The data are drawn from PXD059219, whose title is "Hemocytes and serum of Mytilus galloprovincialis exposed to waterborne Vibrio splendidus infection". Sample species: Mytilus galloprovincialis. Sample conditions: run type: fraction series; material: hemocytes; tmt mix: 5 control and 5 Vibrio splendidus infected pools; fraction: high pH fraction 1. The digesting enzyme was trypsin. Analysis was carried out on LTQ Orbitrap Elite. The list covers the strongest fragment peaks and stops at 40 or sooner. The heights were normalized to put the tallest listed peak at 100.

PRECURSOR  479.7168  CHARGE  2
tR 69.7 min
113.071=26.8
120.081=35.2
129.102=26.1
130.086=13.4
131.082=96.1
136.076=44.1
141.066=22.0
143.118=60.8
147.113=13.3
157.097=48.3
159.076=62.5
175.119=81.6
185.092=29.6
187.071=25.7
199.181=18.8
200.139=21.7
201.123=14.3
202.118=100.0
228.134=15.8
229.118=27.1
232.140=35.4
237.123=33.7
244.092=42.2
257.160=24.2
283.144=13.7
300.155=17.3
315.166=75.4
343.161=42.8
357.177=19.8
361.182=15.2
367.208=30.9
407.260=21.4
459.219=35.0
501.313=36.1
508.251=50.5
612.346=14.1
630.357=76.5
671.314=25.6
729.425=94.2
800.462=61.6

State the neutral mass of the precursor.
In daltons, 957.419, from (m/z − 1.00728) × 2.

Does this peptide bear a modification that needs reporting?
No reportable modification.

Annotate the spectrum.
y1+ 175.119
a2+ 159.076
y4+ 508.251
immonium Y 136.076
y2+ 232.140
immonium F 120.081
b2+ 187.071
y5+ 671.314
y3+ 361.182

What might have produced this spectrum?
- DATYFEGR: 0.99

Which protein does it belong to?
Phenylalanyl-tRNA synthetase beta chain (MGAL_10B012203, A0A8B6DZJ3), residues 260 to 267.

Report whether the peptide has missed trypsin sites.
No site was missed.